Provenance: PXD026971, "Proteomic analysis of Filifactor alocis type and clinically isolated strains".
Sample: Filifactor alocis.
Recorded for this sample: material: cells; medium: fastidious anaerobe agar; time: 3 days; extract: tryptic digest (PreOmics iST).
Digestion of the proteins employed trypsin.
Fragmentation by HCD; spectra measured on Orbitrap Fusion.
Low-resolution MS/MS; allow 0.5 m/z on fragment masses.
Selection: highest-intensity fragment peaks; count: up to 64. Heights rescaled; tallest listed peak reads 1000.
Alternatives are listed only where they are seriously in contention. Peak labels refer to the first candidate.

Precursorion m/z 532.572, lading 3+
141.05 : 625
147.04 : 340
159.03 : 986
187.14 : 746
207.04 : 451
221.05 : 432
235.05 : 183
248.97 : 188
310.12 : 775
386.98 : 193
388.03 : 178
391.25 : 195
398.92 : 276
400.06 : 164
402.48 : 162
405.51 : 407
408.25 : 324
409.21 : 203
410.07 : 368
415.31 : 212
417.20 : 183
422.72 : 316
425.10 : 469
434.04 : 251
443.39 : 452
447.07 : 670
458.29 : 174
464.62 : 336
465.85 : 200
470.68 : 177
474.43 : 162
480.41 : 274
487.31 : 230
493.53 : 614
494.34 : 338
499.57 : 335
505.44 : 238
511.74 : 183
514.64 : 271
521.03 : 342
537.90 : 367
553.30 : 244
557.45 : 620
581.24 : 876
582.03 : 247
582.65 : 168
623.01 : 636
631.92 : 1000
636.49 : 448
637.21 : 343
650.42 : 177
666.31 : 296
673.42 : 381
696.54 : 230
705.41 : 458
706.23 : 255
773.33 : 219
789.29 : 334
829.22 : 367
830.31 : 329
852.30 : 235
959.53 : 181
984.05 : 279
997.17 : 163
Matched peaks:
m/z 147.04: y1 +K
m/z 310.12: y2 +Y
m/z 636.49: y5 +NLV
m/z 773.33: y6 +H
m/z 422.72: y7++ +A
m/z 959.53: y8 +D
m/z 480.41: y8++
m/z 581.24: y10++ +SD
m/z 631.92: y11++ +T
m/z 705.41: y12++ +M(+15.99)
m/z 470.68: y12+++
m/z 187.14: b2 +GE
m/z 637.21: b6
m/z 391.25: y3-H2O
m/z 696.54: y12-H2O++
m/z 417.20: b4-H2O
m/z 159.03: a2
m/z 537.90: y9++ or b10++
Matches:
1. GEM(+15.99)TSDDAHNLVYK - 0.99
Modifications: oxidation on M3
Chemical formula: C66H102N18O26S
Theoretical neutral mass: 1594.6933 Da
Share of listed intensity explained: 36%
Taxon: Filifactor alocis
Observed mass: 1594.694 Da